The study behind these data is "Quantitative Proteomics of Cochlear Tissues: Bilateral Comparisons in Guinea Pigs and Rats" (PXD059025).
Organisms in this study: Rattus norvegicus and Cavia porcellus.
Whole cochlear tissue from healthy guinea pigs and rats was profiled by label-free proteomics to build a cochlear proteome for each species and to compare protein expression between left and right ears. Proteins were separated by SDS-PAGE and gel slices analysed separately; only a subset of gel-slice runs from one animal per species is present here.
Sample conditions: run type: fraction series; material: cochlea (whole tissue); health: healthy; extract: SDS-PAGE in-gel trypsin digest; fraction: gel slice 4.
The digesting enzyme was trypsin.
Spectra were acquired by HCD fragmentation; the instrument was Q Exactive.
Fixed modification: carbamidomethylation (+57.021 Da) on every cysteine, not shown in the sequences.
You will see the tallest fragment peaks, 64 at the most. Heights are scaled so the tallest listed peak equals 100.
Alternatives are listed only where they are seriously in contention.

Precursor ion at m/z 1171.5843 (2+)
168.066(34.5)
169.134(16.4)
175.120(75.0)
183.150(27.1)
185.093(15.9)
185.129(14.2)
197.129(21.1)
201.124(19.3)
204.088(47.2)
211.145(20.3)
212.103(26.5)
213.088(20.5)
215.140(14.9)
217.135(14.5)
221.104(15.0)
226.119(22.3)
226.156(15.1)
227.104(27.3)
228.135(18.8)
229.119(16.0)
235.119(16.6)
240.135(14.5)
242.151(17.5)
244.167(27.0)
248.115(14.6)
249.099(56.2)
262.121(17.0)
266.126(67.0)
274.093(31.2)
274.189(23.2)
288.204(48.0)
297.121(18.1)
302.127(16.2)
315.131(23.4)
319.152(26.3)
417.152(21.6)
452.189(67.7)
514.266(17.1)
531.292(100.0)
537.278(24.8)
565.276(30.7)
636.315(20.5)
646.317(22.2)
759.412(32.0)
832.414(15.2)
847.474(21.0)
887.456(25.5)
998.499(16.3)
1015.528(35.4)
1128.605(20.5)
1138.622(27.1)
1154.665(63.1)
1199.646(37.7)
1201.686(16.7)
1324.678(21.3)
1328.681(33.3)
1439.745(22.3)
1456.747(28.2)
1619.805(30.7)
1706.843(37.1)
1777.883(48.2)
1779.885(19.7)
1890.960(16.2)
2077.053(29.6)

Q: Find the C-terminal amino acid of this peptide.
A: The residue is arginine (R).

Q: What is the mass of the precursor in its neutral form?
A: Computed: 2341.154 Da. Method: (m/z − 1.00728) × 2.

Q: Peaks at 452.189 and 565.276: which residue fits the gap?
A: The two peaks differ by 113.087; this matches leucine or isoleucine (L/I), residue mass 113.084.

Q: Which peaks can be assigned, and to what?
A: 175.12 [y1]; 288.20 [y2]; 531.29 [y4]; 646.32 [y5]; 759.41 [y6]; 887.46 [y7]; 1015.53 [y8]; 1128.61 [y9]; 1199.65 [y10]; 1328.68 [y11]; 1456.75 [y12]; 1619.81 [y13]; 1706.84 [y14]; 1777.88 [y15]; 1890.96 [y16]; 2077.05 [y18]; 266.13 [b2]; 452.19 [b4]; 565.28 [b5]; 636.32 [b6]; 514.27 [y4-NH3]; 998.50 [y8-NH3]; 248.12 [b2-H2O]; 249.10 [b2-NH3]; 319.15 [b3-H2O]; 537.28 [a5]; 185.13 [int. IA]; 201.12 [int. DI-CO]; 229.12 [int. DI]; 242.15 [int. IQ]; 315.13 [int. QAD]

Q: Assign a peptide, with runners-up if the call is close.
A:
1) HQADIASYQEAIQQLDNELR | very high

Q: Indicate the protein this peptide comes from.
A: IF rod domain-containing protein (Nefh, H0W8Q3, Cavia porcellus), residues 334 to 353.

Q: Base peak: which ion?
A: m/z 531.292 is due to y4, that is, the last 4 residues (NELR), charge 1+.

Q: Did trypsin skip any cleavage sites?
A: No missed cleavages.

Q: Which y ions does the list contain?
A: y1, y2, y4, y5, y6, y7, y8, y9, y10, y11, y12, y13, y14, y15, y16 and y18.